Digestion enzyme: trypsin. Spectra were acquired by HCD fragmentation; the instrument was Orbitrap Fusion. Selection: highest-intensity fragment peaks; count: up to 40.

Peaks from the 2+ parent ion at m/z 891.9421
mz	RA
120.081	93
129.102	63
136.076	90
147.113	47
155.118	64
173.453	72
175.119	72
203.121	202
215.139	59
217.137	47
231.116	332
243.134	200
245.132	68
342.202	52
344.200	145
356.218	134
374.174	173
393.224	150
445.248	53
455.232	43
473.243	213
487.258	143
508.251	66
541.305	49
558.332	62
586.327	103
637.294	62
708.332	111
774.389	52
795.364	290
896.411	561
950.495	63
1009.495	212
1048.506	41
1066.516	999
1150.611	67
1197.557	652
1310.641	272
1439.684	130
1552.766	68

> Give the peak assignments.
imm. F (120.081); y1 (175.119); a2 (203.121); int LT (215.139); int ML-CO (217.137); b2 (231.116); int LE (243.134); int ML (245.132); b3 (344.200); int LEL (356.218); int MLE (374.174); y3 (393.224); a4 (445.248); b4-H2O (455.232); b4 (473.243); int MLEL (487.258); y4 (508.251); a5 (558.332); b5 (586.327); y5 (637.294); y6 (708.332); b7 (774.389); y7 (795.364); y8 (896.411); y9 (1009.495); y10-H2O (1048.506); y10 (1066.516); y11 (1197.557); y12 (1310.641); y13 (1439.684); y14 (1552.766)

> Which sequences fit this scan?
VMLELMGLTSAEDFAR (prob. 0.99)

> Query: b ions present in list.
b2, b3, b4, b5 and b7.

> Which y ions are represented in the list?
y1, y3, y4, y5, y6, y7, y8, y9, y10, y11, y12, y13 and y14.

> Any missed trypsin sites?
No missed cleavages.

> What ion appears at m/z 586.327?
The m/z 586.327 peak is b5, meaning the first 5 residues (VMLEL), charge 1+.